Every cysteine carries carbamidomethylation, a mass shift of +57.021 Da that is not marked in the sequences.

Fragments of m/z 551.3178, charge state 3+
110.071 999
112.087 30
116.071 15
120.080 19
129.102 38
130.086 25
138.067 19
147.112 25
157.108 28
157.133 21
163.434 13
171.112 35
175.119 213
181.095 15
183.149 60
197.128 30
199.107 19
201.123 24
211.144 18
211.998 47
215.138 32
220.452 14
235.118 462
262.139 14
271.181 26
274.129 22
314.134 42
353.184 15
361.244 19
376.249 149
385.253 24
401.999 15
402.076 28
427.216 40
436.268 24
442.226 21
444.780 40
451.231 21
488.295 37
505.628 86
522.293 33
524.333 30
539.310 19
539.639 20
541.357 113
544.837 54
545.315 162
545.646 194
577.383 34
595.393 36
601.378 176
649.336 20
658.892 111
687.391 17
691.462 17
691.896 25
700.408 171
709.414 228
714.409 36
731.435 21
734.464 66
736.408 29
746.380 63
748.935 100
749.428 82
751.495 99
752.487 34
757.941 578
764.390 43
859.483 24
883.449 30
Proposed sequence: HPTDLLSHPLPLRR
How sure: 99%
Error: -0.1 ppm
Explained intensity: 86%
Backbone bonds with an ion: 10 of 13
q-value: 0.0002
Protein match: Protein bassoon (Bsn, O88737)
Protein positions: 2052-2065
Precursor neutral mass: 1650.932 Da
Peak assignments:
* 110.071 = immonium H
* 112.087 = immonium R-NH3
* 157.108 = y1-H2O
* 171.112 = int(PT-CO)
* 175.119 = y1
* 181.095 = int(PT-H2O)
* 183.149 = int(PL-CO)
* 199.107 = int(PT)
* 201.123 = int(LS)
* 211.144 = int(PL)
* 235.118 = b2
* 271.181 = y4²⁺
* 314.134 = int(PTD)
* 376.249 = y6²⁺
* 427.216 = int(PTDL)
* 436.268 = y7-NH3²⁺
* 442.226 = b8-H2O²⁺
* 444.780 = y7²⁺
* 451.231 = b8²⁺
* 488.295 = y8²⁺
* 505.628 = y13³⁺
* 524.333 = y4-NH3
* 541.357 = y4
* 544.837 = y9²⁺
* 545.315 = prec-H2O³⁺
* 545.646 = prec-NH3³⁺
* 577.383 = int(PLPLR)
* 601.378 = y10²⁺
* 658.892 = y11²⁺
* 700.408 = y12-H2O²⁺
* 709.414 = y12²⁺
* 734.464 = y6-NH3
* 746.380 = b7-H2O
* 748.935 = y13-H2O²⁺
* 749.428 = y13-NH3²⁺
* 751.495 = y6
* 752.487 = y6 13C
* 757.941 = y13²⁺
* 764.390 = b7

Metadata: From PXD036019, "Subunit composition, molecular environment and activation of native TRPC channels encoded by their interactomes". Organisms in this study: Mus musculus and Rattus norvegicus. Sample details: material: brain plasma membrane-enriched fraction; genotype: TRPC1 knockout; treatment: affinity purification with anti-TRPC1 antibodies (1A+1B); extract: solubilised in ComplexioLyte CL-91. The proteins had been digested by trypsin.